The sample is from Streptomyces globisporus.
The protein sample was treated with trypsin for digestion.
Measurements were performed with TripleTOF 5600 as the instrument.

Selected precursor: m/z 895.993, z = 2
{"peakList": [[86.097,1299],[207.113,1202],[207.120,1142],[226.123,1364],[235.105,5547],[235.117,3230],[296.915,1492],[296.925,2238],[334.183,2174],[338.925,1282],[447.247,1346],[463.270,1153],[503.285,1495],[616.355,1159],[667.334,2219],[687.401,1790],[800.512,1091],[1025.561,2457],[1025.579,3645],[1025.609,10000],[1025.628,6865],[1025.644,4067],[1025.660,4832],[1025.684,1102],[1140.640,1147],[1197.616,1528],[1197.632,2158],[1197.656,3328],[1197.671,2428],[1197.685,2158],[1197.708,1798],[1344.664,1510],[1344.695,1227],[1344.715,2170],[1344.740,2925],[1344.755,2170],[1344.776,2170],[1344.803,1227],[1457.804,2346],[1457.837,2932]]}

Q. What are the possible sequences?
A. YAVLFGDPQLALTAVGR, probability 0.99

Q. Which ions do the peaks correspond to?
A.
1025.609,y(10)
235.105,b(2)
1197.656,y(12)
1457.804,y(14)
1344.715,y(13)
503.285,y(5)
86.097,immonium L/I
207.113,a(2)
1140.640,y(11)
800.512,y(8)

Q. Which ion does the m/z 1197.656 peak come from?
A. m/z 1197.656 is assigned as y(12), that is, the last 12 residues (GDPQLALTAVGR), charge 1+.